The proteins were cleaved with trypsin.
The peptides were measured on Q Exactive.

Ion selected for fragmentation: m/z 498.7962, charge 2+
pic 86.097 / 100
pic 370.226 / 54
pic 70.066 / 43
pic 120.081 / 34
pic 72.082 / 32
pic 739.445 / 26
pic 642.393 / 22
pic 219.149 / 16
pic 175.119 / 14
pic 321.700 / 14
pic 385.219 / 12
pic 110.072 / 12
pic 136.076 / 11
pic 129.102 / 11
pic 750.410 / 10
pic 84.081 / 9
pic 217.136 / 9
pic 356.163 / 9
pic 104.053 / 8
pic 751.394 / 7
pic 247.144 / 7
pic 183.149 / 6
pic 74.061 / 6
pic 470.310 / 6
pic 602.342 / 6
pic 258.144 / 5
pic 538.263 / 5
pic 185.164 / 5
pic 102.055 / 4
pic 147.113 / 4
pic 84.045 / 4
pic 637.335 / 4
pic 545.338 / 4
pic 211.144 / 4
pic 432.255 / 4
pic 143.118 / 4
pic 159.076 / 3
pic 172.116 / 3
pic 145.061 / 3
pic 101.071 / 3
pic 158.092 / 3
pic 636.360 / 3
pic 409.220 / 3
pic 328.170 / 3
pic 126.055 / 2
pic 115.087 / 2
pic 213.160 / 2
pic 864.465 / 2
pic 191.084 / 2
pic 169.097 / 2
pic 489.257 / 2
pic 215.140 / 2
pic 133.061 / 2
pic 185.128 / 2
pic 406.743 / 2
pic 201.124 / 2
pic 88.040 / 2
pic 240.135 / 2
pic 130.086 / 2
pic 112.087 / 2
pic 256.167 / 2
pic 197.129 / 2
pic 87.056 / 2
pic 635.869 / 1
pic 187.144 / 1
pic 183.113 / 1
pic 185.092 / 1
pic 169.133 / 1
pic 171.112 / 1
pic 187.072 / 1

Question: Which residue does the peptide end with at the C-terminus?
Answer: Arginine, written R.

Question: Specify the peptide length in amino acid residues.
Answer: 10 residues long.

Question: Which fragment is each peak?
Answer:
175.12: y1+ +R
432.26: y4+ +SGL
545.34: y5+ +L
642.39: y6+ +P
321.70: y6++
739.45: y7+ +P
370.23: y7++
145.06: b2+ +SG
258.14: b3+ +L
158.09: y1-NH3+
240.14: b3-H2O+
143.12: int(GL-CO)
171.11: int(GL)
183.11: int(LS-H2O)
183.15: int(LP-CO)
201.12: int(LS)
211.14: int(LP)
70.07: imm(P)
86.10: imm(L/I)
112.09: imm(R-NH3)

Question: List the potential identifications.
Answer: SGLPPLSGLR, probability 0.99

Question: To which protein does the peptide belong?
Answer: Thioesterase (MXAN_4290, Q1D4F8), residues 136 to 145.